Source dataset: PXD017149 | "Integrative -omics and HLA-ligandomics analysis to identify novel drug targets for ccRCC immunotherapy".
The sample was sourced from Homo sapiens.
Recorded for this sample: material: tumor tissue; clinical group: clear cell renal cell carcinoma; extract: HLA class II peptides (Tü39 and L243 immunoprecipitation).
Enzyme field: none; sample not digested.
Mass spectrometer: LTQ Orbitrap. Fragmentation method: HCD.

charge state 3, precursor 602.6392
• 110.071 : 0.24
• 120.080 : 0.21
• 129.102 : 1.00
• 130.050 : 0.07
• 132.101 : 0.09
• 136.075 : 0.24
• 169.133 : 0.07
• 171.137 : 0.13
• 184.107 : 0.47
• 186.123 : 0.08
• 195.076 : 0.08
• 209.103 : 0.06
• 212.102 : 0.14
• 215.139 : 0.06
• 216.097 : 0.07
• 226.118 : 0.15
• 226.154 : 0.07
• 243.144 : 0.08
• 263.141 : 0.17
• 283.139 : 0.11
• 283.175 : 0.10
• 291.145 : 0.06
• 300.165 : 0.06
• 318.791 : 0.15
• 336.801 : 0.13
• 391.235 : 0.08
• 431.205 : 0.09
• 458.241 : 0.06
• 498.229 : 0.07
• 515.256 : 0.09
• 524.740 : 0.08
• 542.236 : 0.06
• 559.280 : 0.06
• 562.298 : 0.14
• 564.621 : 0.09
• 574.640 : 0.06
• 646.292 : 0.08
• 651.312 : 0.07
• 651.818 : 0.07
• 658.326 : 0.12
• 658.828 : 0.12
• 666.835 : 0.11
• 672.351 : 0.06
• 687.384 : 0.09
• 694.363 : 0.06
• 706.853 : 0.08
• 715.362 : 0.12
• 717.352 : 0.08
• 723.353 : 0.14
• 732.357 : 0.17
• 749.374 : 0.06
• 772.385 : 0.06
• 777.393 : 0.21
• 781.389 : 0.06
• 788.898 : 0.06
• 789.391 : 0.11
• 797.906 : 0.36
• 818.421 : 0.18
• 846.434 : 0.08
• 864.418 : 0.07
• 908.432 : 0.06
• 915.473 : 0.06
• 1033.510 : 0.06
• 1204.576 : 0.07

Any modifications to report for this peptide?
No.

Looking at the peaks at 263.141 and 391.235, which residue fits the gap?
The observed gap, 128.094, agrees with the residue mass of lysine (K), 128.095.

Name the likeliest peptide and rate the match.
NPPGKKEFMSQGNKML
How sure: confident, 99%

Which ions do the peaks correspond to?
120.080 = F immonium, 132.101 = y1, 184.107 = a2, 195.076 = b2-NH3, 212.102 = b2, 263.141 = y2, 283.175 = int PGK, 291.145 = b3-H2O, 300.165 = int GNK, 391.235 = y3, 431.205 = int GNKM, 515.256 = b9 2+, 562.298 = y5, 564.621 = y15 3+, 651.312 = b12 2+, 651.818 = b12 2+ isotope, 687.384 = int PGKKEF, 749.374 = y13 2+, 772.385 = b14 2+, 777.393 = y7, 788.898 = y14-H2O 2+, 789.391 = y14-NH3 2+, 797.906 = y14 2+, 846.434 = y15 2+, 908.432 = y8